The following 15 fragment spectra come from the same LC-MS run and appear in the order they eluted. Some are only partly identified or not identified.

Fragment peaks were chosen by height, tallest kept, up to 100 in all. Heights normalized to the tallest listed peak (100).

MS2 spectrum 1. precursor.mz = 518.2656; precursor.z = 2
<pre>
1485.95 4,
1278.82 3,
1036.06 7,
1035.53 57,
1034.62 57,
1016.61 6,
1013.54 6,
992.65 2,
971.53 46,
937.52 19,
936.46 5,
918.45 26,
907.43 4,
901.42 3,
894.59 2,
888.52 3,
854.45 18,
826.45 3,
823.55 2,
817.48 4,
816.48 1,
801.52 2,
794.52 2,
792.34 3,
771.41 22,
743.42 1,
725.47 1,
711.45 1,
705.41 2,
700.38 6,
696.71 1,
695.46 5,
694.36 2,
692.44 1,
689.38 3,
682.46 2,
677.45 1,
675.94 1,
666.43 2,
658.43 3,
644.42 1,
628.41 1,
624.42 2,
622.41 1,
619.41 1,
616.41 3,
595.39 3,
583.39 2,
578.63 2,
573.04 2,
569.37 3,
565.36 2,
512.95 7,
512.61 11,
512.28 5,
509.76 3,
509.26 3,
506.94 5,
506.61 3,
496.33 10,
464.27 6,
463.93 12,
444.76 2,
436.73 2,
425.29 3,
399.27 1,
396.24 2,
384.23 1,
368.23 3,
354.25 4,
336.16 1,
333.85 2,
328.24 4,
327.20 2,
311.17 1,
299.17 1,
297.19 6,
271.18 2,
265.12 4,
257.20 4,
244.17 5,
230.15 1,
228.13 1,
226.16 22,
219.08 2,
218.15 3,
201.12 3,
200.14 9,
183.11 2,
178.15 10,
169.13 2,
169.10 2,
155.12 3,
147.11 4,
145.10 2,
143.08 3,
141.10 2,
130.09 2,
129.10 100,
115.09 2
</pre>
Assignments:
* 1035.53 = precursor
* 918.45 = b8
* 771.41 = b7
* 854.45 = b8-64
* 700.38 = b6
* 907.43 = y8
* 265.12 = y2
* 201.12 = y2-64
* 509.76 = precursor-17^2+
* 509.26 = precursor-18^2+
* 901.42 = b8-17
* 396.24 = b3-18
* 743.42 = a7
* 230.15 = a2
* 336.16 = y3
Top hit: KERNTAAM[Oxidation]V
Confidence in the match: 70%

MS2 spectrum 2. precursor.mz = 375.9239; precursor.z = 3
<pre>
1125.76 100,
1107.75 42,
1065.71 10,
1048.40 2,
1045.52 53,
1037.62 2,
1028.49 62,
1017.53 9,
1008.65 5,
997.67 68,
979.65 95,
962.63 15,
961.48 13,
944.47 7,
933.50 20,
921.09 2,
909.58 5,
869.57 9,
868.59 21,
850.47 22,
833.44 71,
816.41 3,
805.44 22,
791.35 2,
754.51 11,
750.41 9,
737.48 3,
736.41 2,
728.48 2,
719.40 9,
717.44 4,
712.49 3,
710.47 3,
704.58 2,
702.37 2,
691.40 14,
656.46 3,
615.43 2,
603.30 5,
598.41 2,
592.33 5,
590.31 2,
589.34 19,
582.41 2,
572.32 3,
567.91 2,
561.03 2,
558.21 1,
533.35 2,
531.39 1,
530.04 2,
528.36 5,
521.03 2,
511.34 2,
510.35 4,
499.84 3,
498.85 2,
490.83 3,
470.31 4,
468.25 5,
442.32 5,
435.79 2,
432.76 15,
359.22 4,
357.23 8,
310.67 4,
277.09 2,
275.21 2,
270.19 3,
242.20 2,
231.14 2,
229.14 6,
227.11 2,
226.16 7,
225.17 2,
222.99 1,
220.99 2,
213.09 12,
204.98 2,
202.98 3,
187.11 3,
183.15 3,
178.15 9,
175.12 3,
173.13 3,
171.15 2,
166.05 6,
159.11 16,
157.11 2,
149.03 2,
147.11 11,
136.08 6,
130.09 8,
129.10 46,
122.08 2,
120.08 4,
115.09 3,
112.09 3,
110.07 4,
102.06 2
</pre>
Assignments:
* 1125.76 = precursor
* 979.65 = b8
* 129.10 = y1-18
* 962.63 = b8-17
* 754.51 = b6
* 147.11 = y1
* 130.09 = y1-17
* 357.23 = b3
* 442.32 = a4
* 528.36 = y4
* 470.31 = b4
* 510.35 = y4-18
* 737.48 = b6-17
* 112.09 = imm R-17
* 656.46 = y5
* 270.19 = b2
* 242.20 = a2
* 598.41 = b5
* 511.34 = y4-17
* 275.21 = y2
Top hit: RISLKRPKK
Confidence in the match: 99%
Molecular formula: C50H96N18O11
Calculated mass: 1124.7506 Da
Intensity explained: 32%

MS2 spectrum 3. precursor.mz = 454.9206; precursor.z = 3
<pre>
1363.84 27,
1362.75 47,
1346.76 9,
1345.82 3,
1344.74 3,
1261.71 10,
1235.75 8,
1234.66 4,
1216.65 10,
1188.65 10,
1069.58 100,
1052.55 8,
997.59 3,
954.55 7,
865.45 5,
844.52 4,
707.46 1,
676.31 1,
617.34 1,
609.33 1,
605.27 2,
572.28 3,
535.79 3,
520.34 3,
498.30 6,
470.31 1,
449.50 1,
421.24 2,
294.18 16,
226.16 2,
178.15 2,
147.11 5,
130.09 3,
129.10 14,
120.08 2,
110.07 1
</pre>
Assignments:
* 1069.58 = b9
* 1362.75 = precursor
* 294.18 = y2
* 129.10 = y1-18
* 1216.65 = b10
* 1188.65 = a10
* 1052.55 = b9-17
* 954.55 = b8
* 498.30 = b4
* 147.11 = y1
* 865.45 = y7
* 130.09 = y1-17
* 120.08 = b2-17^2+
* 470.31 = a4
Top hit: RVLEKRGDDFK
Confidence in the match: 90%
Molecular formula: C59H99N19O18
Calculated mass: 1361.7415 Da
Intensity explained: 72%

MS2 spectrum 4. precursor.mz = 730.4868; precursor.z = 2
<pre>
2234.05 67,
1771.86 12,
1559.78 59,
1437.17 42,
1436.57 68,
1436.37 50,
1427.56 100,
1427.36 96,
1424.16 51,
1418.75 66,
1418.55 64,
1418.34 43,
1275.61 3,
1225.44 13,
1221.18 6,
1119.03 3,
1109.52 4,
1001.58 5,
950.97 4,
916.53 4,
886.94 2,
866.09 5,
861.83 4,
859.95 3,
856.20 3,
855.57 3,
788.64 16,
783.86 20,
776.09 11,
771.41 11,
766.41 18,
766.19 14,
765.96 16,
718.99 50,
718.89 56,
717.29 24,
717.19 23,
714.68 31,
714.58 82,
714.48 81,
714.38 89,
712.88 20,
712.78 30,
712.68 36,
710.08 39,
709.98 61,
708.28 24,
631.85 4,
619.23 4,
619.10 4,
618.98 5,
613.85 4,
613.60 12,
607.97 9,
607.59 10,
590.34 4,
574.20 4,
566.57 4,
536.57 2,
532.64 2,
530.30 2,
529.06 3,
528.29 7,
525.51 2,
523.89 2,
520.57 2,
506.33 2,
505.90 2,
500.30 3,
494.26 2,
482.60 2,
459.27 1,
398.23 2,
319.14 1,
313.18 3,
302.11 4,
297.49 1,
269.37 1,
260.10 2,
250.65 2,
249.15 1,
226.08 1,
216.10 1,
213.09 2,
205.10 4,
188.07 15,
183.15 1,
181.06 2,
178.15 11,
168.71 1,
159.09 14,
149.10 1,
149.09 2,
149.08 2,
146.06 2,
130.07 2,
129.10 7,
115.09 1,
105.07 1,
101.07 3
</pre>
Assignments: none
Top hit: unknown

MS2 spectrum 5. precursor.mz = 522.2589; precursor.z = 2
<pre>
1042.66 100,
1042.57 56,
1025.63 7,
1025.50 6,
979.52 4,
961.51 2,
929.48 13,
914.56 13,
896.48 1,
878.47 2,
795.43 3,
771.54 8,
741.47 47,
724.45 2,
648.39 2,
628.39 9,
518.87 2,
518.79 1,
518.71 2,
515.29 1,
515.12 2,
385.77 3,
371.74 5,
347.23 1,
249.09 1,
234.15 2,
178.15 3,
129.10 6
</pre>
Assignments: none
Top hit: not identified

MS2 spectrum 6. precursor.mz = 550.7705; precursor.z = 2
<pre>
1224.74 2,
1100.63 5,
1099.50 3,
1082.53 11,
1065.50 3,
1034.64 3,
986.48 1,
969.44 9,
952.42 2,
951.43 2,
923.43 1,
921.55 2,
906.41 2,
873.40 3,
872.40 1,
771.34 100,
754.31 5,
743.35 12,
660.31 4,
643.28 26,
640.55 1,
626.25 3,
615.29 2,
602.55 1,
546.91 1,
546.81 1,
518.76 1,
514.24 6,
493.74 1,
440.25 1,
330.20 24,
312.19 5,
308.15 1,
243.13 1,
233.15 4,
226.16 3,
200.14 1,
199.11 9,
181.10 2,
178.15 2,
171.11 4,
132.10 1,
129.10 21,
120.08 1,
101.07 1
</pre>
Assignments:
* 771.34 = b6
* 643.28 = b5
* 330.20 = y3
* 743.35 = a6
* 969.44 = b8
* 199.11 = internal PT
* 514.24 = b4
* 754.31 = b6-17
* 312.19 = y3-18
* 233.15 = y2
* 171.11 = internal PT-28
* 626.25 = b5-17
* 952.42 = b8-17
* 615.29 = a5
* 951.43 = b8-18
* 181.10 = internal PT-18
* 440.25 = y4-18
* 132.10 = y1
* 101.07 = imm Q
Top hit: RENNEQPTL
Confidence in the match: 95%
Molecular formula: C44H73N15O18
Calculated mass: 1099.5258 Da
Intensity explained: 74%

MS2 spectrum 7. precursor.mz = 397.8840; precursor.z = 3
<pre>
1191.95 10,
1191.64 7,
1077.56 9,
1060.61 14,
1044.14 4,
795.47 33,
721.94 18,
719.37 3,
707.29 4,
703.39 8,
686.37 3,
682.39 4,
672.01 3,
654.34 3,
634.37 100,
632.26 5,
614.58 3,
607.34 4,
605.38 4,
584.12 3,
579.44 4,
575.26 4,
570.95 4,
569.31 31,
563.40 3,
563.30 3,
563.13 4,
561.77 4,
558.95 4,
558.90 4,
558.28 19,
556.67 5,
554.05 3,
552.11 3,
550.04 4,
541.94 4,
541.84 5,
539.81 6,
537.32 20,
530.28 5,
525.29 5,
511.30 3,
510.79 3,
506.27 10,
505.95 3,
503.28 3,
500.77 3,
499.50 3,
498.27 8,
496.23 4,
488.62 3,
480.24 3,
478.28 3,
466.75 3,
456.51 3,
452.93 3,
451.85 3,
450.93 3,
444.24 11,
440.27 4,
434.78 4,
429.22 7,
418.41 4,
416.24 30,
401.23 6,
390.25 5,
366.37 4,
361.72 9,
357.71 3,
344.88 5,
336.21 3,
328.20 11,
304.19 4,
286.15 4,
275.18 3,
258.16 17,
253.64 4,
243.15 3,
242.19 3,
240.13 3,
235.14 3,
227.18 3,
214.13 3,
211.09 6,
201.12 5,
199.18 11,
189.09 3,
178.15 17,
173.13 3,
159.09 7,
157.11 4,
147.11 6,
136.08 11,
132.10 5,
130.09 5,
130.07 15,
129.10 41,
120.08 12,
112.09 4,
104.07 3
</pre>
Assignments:
* 634.37 = y5
* 129.10 = y1-18
* 416.24 = a3
* 537.32 = y4
* 558.28 = b4
* 258.16 = b2
* 120.08 = imm F
* 444.24 = b3
* 159.09 = imm W
* 1191.64 = precursor
* 147.11 = y1
* 401.23 = internal PFR
* 390.25 = y3
* 530.28 = a4
* 130.09 = y1-17
* 112.09 = imm R-17
Top hit: RTWNPFRSK
Confidence in the match: 98%
Molecular formula: C54H82N18O13
Calculated mass: 1190.6309 Da
Intensity explained: 39%

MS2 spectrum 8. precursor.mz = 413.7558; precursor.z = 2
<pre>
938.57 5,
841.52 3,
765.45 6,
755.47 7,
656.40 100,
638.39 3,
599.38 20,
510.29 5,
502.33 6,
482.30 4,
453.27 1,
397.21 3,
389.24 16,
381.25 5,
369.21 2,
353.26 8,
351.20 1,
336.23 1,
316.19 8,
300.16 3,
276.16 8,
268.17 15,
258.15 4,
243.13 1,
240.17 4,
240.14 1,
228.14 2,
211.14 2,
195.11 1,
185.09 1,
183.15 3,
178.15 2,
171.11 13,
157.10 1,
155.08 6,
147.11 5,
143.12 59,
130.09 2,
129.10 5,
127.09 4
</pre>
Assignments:
* 656.40 = y6
* 143.12 = a2
* 599.38 = y5
* 389.24 = y3
* 268.17 = internal GPI
* 171.11 = b2
* 276.16 = y2
* 755.47 = y7
* 502.33 = y4
* 155.08 = internal GP
* 381.25 = internal GPII
* 129.10 = y1-18
* 147.11 = y1
* 258.15 = y2-18
* 127.09 = internal GP-28
* 183.15 = internal PI-28
* 638.39 = y6-18
* 211.14 = internal PI
* 228.14 = b3
* 130.09 = y1-17
* 243.13 = internal IE
* 157.10 = internal VG
* 453.27 = internal PIIE
Top hit: AVGPIIEK
Confidence in the match: 99%
Molecular formula: C38H67N9O11
Calculated mass: 825.4960 Da
Intensity explained: 83%

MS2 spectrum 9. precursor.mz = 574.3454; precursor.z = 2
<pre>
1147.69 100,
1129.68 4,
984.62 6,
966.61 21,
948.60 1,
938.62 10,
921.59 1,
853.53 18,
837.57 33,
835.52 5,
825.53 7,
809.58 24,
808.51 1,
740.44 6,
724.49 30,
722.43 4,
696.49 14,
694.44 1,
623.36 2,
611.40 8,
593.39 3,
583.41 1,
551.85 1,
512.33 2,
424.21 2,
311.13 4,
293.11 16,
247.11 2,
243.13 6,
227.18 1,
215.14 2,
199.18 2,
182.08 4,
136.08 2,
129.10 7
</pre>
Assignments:
* 1147.69 = precursor
* 837.57 = b7
* 724.49 = b6
* 809.58 = a7
* 966.61 = b8
* 293.11 = y2-18
* 696.49 = a6
* 938.62 = a8
* 611.40 = b5
* 311.13 = y2
* 182.08 = y1
* 593.39 = b5-18
* 136.08 = imm Y
* 512.33 = b4
* 424.21 = y3
* 948.60 = b8-18
* 583.41 = a5
Top hit: LRNKVIIEY
Confidence in the match: 95%
Molecular formula: C53H90N14O14
Calculated mass: 1146.6761 Da
Intensity explained: 78%

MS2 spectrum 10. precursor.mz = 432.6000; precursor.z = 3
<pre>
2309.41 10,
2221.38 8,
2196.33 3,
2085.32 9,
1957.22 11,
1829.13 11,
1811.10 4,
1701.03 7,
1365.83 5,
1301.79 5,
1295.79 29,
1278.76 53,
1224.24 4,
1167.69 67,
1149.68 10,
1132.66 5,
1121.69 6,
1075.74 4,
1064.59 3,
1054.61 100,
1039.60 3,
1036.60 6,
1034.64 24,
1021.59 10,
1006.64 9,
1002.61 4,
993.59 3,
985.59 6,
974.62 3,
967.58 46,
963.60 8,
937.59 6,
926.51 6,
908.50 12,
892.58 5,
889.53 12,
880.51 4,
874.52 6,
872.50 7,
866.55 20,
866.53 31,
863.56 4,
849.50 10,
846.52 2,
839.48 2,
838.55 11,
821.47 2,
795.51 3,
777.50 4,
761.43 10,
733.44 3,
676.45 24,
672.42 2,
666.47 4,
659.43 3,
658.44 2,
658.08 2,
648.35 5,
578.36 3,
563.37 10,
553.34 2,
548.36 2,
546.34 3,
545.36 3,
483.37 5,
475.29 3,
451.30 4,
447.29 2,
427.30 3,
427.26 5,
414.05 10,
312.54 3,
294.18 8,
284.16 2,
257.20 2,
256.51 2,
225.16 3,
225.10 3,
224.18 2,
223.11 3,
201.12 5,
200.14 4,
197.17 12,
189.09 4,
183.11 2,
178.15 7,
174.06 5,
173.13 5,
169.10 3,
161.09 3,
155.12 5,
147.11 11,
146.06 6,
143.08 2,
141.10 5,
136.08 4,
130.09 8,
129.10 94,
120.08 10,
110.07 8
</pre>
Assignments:
* 1054.61 = y8
* 129.10 = y1-18
* 1167.69 = y9
* 1295.79 = precursor
* 889.53 = b7
* 147.11 = y1
* 120.08 = imm F
* 761.43 = b6
* 1149.68 = b9
* 294.18 = y2
* 130.09 = y1-17
* 872.50 = b7-17
* 1121.69 = a9
* 985.59 = b8-17
* 1132.66 = b9-17
* 648.35 = internal PFFQK
* 1002.61 = b8
* 974.62 = a8
* 225.16 = b2-17
* 733.44 = a6
* 224.18 = b2-18
Top hit: KIPFFQKIFK
Confidence in the match: 95%
Molecular formula: C67H102N14O12
Calculated mass: 1294.7802 Da
Intensity explained: 42%

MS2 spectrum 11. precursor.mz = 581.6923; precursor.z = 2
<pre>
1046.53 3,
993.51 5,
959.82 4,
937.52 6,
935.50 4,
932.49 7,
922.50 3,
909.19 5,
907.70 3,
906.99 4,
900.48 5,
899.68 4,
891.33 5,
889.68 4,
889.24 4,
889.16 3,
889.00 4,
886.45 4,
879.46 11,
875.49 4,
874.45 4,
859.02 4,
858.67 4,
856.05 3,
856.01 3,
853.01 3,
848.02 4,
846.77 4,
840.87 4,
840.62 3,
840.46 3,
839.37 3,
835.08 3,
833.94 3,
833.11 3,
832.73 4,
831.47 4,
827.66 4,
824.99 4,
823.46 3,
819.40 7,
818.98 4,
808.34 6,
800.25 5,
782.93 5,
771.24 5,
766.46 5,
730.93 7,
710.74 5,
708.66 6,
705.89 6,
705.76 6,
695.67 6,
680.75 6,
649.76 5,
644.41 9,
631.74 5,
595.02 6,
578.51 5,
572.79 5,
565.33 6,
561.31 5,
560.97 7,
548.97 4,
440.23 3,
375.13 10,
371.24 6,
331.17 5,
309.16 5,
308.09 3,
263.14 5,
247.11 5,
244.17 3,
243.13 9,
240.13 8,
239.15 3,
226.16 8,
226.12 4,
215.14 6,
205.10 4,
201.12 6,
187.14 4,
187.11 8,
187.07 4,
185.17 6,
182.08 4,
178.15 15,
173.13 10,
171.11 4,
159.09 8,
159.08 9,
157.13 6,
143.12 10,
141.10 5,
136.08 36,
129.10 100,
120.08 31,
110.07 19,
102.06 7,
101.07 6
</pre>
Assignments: none
Top hit: no reliable match

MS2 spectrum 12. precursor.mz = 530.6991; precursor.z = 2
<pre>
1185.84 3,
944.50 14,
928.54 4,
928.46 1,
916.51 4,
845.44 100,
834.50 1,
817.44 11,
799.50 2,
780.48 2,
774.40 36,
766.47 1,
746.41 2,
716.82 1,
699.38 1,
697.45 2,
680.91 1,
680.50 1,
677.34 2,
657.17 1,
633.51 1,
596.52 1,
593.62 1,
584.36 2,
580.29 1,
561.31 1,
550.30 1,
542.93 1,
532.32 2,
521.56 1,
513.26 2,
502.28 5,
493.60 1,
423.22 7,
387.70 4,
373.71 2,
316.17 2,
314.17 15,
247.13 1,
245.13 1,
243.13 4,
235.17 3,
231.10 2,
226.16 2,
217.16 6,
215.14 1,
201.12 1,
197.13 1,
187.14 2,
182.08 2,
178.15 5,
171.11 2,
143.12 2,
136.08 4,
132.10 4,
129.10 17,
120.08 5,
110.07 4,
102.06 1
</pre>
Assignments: none
Top hit: no confident match

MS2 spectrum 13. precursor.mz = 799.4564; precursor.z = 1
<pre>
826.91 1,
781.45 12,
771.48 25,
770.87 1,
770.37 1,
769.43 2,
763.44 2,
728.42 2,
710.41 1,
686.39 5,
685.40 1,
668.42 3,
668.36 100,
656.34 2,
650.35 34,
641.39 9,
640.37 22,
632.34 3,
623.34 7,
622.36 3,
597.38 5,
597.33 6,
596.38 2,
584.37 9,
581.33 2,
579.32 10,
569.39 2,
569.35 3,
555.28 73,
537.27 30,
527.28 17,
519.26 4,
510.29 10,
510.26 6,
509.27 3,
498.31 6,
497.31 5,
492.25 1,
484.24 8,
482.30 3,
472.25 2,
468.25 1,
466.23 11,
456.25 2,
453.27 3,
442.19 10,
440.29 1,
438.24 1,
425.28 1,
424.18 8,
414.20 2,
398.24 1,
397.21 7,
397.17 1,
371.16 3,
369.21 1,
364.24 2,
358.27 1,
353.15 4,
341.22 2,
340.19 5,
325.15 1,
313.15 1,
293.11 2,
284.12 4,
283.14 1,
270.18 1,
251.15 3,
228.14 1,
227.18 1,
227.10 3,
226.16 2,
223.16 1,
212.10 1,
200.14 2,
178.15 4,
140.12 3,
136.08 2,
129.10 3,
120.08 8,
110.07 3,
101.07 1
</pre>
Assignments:
* 668.36 = b7
* 555.28 = b6
* 650.35 = b7-18
* 537.27 = b6-18
* 640.37 = a7
* 527.28 = a6
* 781.45 = precursor-18
* 442.19 = b5
* 641.39 = y6
* 584.37 = y5
* 424.18 = b5-18
* 397.21 = internal GPEL
* 340.19 = internal PEL
* 284.12 = internal GPE
* 371.16 = internal SGPE
* 453.27 = internal PELI
* 227.10 = internal PE
* 414.20 = a5
* 728.42 = y7
* 313.15 = b4
* 227.18 = y2-18
* 710.41 = y7-18
* 358.27 = y3
Top hit: ASGPELIL
Confidence in the match: 95%
Molecular formula: C36H62N8O12
Calculated mass: 798.4487 Da
Intensity explained: 64%

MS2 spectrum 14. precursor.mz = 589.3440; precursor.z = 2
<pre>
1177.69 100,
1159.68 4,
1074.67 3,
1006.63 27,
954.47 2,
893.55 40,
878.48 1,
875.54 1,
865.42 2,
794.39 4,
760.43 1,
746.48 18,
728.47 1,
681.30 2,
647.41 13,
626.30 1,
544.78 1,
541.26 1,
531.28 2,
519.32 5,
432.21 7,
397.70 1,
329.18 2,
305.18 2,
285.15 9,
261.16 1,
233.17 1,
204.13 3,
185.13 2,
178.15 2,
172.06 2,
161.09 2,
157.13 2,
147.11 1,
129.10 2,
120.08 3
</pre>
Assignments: none
Top hit: no confident match

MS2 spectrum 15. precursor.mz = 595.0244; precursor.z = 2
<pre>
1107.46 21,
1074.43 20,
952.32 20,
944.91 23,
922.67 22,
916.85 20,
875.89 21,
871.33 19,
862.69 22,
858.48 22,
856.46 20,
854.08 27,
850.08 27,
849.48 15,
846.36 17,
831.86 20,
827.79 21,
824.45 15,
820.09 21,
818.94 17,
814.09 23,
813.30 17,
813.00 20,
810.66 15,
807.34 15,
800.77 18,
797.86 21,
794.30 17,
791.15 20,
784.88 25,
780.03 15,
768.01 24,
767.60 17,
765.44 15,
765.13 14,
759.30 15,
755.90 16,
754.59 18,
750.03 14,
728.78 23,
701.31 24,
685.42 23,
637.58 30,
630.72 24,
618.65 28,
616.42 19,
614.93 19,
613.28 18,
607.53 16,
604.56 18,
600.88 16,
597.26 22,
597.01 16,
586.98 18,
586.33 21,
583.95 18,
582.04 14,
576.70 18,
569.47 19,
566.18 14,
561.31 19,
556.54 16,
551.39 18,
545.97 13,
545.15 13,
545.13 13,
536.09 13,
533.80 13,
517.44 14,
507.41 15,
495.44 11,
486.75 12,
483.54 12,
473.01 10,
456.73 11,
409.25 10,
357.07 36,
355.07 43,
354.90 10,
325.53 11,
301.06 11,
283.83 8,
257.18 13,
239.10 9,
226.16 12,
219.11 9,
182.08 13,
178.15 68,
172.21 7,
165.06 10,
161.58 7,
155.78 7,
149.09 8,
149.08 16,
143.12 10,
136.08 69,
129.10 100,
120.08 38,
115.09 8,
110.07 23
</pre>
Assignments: none
Top hit: unidentified

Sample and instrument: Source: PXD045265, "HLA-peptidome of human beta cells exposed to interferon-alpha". The analysed material came from Homo sapiens. Enzyme field: none; sample not digested. For these measurements the instrument was Q Exactive HF.